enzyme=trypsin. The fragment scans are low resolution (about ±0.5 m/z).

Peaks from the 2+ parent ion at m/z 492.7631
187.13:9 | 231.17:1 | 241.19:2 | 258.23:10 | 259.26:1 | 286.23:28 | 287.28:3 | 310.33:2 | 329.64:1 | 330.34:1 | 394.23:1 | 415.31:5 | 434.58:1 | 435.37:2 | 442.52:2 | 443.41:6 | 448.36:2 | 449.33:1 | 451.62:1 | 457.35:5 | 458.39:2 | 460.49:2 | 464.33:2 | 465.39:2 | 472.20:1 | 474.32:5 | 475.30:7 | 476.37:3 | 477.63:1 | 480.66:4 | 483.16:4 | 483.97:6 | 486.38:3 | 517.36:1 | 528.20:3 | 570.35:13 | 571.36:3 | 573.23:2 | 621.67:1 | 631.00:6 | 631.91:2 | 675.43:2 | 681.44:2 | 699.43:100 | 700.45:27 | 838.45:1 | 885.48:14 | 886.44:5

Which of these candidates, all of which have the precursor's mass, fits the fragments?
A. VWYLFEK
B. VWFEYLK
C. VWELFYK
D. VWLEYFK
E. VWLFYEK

C, that is, VWELFYK. The matched b and y ions number 6 for A, 5 for B, 11 for C, 7 for D and 5 for E.

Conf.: 0.99
What each peak is: 310.33 y2 +YK | 457.35 y3 +F | 570.35 y4 +L | 699.43 y5 +E | 885.48 y6 +W | 443.41 y6^2 | 286.23 b2 +VW | 415.31 b3 +E | 528.20 b4 +L | 675.43 b5 +F | 258.23 a2 | 483.97 p-18^2 | 571.36 y4 isotope | 700.45 y5 isotope | 886.44 y6 isotope